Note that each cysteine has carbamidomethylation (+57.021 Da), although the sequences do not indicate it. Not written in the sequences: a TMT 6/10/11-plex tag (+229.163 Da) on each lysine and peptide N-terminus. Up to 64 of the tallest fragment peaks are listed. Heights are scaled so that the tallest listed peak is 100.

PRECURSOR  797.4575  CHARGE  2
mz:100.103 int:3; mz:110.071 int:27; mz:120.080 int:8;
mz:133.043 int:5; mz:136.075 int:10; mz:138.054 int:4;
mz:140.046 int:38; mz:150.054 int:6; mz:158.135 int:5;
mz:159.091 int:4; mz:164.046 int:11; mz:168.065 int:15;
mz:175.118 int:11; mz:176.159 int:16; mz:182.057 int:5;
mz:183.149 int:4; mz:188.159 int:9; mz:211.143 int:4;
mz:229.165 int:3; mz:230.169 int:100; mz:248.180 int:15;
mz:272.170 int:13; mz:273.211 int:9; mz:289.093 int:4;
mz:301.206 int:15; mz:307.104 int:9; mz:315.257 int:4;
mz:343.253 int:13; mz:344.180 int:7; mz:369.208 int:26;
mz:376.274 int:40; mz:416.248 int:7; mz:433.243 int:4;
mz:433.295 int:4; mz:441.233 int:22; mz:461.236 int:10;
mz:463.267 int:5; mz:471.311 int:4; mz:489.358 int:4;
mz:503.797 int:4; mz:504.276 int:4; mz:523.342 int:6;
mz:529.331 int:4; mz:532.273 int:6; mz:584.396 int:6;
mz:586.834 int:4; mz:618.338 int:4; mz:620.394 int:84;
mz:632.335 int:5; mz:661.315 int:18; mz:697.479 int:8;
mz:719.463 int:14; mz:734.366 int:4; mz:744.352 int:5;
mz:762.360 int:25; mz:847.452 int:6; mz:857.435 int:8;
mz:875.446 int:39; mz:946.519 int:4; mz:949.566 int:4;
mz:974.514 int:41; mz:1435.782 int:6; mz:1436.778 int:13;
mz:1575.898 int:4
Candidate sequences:
#1 ACAETLVPFK (firm)
Calculated mass: 1592.9002 Da
Precursor error: +0.2 ppm
Share of listed intensity explained: 56%
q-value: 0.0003
Protein: Exocyst complex component 5 (NEMVEDRAFT_v1g246570, A7SPG2)
Organism: Nematostella vectensis
Observed mass: 1592.900 Da
Order not fixed by the main ion series: none
Ion assignments: 376.274 -> y1 | 523.342 -> y2 | 620.394 -> y3 | 719.463 -> y4 | 301.206 -> b1 | 461.236 -> b2 | 532.273 -> b3 | 661.315 -> b4 | 762.360 -> b5 | 875.446 -> b6 | 974.514 -> b7 | 744.352 -> b5-H2O | 857.435 -> b6-H2O | 273.211 -> a1 | 433.243 -> a2 | 504.276 -> a3 | 734.366 -> a5 | 847.452 -> a6 | 946.519 -> a7 | 344.180 -> internal ETL | 120.080 -> imm. F | 133.043 -> imm. C(cam) | 230.169 -> intact tag

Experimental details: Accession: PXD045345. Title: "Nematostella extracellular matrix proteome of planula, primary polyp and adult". The sample is from Nematostella vectensis. Experimental condition: material: decellularized mesoglea (extracellular matrix). Proteolytic enzyme: trypsin. Tandem mass spectra were obtained on Q Exactive.